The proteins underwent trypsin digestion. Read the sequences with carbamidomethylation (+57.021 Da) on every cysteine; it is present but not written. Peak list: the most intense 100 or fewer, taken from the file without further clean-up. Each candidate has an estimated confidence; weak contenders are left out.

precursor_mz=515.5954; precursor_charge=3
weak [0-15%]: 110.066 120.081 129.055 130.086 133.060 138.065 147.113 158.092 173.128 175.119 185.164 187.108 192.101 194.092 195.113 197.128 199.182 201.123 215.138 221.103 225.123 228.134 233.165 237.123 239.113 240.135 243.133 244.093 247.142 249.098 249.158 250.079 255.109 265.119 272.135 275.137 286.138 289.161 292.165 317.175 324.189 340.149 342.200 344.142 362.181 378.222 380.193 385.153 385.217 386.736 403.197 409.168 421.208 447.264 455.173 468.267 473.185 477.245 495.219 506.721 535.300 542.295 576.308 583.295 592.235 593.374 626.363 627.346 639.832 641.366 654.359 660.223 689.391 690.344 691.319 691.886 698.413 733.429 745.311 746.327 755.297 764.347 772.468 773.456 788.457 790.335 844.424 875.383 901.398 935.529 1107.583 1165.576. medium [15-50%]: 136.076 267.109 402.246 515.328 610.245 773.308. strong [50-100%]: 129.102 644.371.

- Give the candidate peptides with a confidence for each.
  HEIDDYKELINR
Conf.: firm, 99%
Runners-up: nothing close

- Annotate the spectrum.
  175.119 [y1+]; 289.161 [y2+]; 402.246 [y3+]; 644.371 [y5+]; 772.468 [y6+]; 386.736 [y6++]; 935.529 [y7+]; 468.267 [y7++]; 1165.576 [y9+]; 583.295 [y9++]; 639.832 [y10++]; 267.109 [b2+]; 380.193 [b3+]; 495.219 [b4+]; 610.245 [b5+]; 773.308 [b6+]; 901.398 [b7+]; 158.092 [y1-NH3+]; 272.135 [y2-NH3+]; 385.217 [y3-NH3+]; 626.363 [y5-H2O+]; 627.346 [y5-NH3+]; 378.222 [y6-NH3++]; 249.098 [b2-H2O+]; 362.181 [b3-H2O+]; 592.235 [b5-H2O+]; 755.297 [b6-H2O+]; 506.721 [b8-H2O++]; 239.113 [a2+]; 745.311 [a6+]; 215.138 [internal EI-CO]; 225.123 [internal EI-H2O]; 228.134 [internal IN]; 243.133 [internal EI]; 292.165 [internal YK]; 344.142 [internal IDD]; 403.197 [internal YKE-H2O]; 421.208 [internal YKE]; 473.185 [internal EIDD]; 136.076 [imm(Y)]

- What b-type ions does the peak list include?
  b2, b3, b4, b5, b6 and b7.